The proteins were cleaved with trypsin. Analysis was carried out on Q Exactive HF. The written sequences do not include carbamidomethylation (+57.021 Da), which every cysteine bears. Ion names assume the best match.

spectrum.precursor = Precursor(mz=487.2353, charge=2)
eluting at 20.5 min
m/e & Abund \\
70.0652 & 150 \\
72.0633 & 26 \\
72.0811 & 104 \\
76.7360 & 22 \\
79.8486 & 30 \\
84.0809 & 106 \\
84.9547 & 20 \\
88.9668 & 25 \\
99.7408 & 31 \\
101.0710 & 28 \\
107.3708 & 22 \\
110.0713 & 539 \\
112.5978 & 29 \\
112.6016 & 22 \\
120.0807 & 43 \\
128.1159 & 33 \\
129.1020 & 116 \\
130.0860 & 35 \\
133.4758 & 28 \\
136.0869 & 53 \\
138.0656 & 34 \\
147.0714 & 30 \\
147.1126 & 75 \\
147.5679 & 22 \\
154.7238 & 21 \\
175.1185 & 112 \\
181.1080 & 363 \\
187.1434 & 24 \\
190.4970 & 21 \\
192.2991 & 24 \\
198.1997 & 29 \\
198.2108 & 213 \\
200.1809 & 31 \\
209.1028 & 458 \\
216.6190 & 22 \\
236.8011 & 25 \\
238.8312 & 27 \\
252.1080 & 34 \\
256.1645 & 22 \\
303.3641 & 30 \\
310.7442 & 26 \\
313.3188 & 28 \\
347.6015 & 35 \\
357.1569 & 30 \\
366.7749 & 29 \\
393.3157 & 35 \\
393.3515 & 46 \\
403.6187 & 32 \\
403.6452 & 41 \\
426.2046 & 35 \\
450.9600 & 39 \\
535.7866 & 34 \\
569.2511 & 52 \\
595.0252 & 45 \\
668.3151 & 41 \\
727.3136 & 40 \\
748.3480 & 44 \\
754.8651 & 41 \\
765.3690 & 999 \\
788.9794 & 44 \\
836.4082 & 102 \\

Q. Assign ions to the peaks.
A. 175.1185 = y1 +R | 569.2511 = y4 +CYA | 668.3151 = y5 +V | 765.3690 = y6 +P | 836.4082 = y7 +A | 209.1028 = b2 +HA | 748.3480 = y6-NH3 | 181.1080 = a2 | 357.1569 = PVC internal | 70.0652 = imm P | 72.0811 = imm V | 110.0713 = imm H

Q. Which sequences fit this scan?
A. HAPVCYAR
Certainty: 99%
Also possible: nothing close

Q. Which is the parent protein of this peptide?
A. mannosyl-oligosaccharide 1,3-1,6-alpha-mannosidase (A0A3Q0KNR2), residues 1134 to 1141.

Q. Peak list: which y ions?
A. y1, y4, y5, y6 and y7.

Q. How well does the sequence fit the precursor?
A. m/z (calc) = 487.2373; error = -4.0 ppm.